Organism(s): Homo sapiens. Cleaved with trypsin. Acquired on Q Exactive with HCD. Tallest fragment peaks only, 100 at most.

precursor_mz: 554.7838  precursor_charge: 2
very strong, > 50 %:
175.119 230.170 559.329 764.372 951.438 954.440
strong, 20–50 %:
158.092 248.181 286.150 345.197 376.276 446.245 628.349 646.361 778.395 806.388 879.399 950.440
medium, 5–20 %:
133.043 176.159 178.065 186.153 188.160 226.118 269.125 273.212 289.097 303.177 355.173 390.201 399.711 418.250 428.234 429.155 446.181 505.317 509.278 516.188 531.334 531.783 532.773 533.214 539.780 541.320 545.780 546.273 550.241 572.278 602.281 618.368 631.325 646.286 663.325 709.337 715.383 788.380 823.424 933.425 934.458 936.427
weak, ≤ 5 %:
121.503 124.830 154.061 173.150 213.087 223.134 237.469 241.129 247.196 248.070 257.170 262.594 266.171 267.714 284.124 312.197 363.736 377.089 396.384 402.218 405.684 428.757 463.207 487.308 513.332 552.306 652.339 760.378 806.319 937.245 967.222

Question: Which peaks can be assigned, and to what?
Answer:
m/z 175.12: y1 +R
m/z 303.18: y2 +Q
m/z 463.21: y3 +C[Carbamidomethyl]
m/z 550.24: y4 +S
m/z 663.33: y5 +L
m/z 764.37: y6 +T
m/z 345.20: b1 +[TMT6plex]-D
m/z 446.25: b2 +T
m/z 559.33: b3 +L
m/z 646.36: b4 +S
m/z 806.39: b5 +C[Carbamidomethyl]
m/z 934.46: b6 +Q
m/z 158.09: y1-NH3
m/z 286.15: y2-NH3
m/z 446.18: y3-NH3
m/z 533.21: y4-NH3
m/z 428.23: b2-H2O
m/z 541.32: b3-H2O
m/z 628.35: b4-H2O
m/z 788.38: b5-H2O
m/z 418.25: a2
m/z 531.33: a3
m/z 618.37: a4
m/z 778.40: a5
m/z 545.78: precursor-H2O^2+
m/z 546.27: precursor-NH3^2+
m/z 248.07: int. SC[Carbamidomethyl]
m/z 289.10: int. C[Carbamidomethyl]Q
m/z 133.04: imm(C(cam))
m/z 230.17: cleaved tag

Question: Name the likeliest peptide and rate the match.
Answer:
  [TMT6plex]-DTLSC[Carbamidomethyl]QR - 0.99

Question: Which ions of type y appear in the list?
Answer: y1, y2, y3, y4, y5 and y6.

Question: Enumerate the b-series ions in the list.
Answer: b1, b2, b3, b4, b5 and b6.